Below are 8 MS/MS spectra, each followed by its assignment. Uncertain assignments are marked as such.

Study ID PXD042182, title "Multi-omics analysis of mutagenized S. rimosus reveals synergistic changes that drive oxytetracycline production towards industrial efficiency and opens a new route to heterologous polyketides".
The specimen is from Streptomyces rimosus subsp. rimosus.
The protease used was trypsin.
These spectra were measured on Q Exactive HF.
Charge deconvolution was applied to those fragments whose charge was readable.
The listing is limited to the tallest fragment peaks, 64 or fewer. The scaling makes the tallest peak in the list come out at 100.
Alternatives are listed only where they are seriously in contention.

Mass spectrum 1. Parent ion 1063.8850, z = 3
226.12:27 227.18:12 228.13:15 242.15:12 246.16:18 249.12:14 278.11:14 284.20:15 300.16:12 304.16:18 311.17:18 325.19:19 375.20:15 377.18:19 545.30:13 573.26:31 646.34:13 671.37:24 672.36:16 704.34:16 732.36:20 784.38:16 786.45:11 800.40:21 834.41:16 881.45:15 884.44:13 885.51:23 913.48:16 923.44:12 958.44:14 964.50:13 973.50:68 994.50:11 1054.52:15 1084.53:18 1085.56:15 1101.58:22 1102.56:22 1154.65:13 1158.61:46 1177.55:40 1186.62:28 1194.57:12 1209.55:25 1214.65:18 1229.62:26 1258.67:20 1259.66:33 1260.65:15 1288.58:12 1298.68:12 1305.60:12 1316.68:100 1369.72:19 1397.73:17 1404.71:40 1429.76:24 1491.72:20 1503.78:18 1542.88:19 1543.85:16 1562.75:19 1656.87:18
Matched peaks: none made
Sequence: unknown

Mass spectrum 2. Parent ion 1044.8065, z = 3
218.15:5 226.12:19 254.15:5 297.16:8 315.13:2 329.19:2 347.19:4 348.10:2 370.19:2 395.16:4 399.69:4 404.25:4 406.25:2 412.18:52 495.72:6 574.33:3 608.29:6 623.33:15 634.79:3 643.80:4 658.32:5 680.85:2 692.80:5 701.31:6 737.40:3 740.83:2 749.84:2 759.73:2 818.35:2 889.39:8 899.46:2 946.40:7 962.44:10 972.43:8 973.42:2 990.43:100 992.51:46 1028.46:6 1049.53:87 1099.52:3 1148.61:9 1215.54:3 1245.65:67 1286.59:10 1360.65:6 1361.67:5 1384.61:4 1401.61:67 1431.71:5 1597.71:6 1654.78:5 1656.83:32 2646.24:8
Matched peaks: none made
Sequence: unassigned

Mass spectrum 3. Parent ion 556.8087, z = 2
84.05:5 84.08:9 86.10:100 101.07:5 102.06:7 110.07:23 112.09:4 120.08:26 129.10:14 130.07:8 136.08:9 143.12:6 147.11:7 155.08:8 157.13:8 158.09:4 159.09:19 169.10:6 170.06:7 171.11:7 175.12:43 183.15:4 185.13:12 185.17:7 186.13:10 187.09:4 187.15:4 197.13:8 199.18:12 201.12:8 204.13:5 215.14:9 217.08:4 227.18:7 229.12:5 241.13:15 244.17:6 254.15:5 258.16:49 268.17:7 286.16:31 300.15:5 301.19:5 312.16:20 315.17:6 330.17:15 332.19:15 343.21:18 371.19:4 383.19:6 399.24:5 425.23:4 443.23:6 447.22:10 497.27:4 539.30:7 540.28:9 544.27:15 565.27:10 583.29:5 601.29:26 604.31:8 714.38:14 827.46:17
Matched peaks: none made
Sequence: unknown

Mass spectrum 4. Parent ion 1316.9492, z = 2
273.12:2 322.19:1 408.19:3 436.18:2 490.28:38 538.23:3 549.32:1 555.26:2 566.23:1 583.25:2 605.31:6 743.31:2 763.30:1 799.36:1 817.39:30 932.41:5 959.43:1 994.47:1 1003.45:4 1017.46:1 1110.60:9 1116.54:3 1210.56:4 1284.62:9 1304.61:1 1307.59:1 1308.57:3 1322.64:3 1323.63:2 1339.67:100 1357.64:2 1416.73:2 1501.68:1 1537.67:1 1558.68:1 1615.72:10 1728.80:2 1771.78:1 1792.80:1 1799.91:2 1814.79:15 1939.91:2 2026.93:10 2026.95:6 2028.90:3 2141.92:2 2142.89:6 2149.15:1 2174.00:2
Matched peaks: none made
Sequence: no confident match

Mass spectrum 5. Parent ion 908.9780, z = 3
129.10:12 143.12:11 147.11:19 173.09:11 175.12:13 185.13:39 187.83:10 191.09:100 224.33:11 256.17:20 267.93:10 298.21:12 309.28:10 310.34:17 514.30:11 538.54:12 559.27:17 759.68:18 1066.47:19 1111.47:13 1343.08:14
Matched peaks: none made
Sequence: no confident match

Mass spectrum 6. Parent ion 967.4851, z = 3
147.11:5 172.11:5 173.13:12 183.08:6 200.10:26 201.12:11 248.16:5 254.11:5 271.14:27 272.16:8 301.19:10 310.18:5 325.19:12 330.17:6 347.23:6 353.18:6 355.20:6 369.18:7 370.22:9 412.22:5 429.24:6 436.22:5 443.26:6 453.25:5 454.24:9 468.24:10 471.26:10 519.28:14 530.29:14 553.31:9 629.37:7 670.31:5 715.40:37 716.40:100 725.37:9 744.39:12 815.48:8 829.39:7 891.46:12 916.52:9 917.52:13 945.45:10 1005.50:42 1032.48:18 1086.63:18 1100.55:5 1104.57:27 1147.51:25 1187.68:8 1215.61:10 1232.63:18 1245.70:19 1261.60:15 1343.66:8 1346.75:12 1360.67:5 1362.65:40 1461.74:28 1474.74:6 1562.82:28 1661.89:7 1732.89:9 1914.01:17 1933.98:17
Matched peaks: none made
Sequence: none found

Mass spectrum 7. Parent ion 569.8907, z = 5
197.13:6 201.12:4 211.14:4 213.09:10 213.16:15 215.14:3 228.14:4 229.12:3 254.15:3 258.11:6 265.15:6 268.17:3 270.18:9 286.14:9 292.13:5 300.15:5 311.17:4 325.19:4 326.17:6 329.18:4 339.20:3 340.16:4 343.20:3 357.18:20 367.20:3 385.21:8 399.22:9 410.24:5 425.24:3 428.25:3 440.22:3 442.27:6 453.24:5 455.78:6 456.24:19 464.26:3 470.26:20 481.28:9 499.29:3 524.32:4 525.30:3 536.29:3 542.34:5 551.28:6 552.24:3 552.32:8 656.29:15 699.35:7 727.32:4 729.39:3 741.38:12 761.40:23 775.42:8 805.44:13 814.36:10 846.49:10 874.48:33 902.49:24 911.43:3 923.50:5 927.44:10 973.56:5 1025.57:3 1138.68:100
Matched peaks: y7 at 805.44, y8 +P at 902.49, y13 2+ at 741.38, y4-H2O at 536.29
Sequence: ASGAVDAATDVLGVHLDHDVPPGPELHR
Chance of being right: 60%
Other contenders: anything else (confidence 40%)

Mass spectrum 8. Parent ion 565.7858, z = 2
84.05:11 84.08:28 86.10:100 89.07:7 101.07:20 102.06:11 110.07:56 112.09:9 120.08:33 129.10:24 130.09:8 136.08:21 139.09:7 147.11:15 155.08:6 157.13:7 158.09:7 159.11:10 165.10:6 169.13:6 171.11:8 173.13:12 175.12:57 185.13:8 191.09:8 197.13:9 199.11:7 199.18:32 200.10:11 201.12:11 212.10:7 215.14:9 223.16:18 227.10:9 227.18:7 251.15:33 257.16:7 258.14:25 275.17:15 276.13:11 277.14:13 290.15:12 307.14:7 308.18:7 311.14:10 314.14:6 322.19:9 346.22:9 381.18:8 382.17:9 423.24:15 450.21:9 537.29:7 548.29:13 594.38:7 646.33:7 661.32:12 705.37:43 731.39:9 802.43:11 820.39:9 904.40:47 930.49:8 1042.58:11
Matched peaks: y1 +R at 175.12, y2 +D at 290.15, y5 +EEL at 661.32, y8 +GGE at 904.40, b2 +LL at 227.18, y1-NH3 at 158.09, a2 at 199.18, E-H2O immonium at 84.05, L/I immonium at 86.10, E immonium at 102.06, R-NH3 immonium at 112.09
Sequence: LLGGEEELDR
Chance of being right: 45%
Other contenders: anything else (confidence 55%)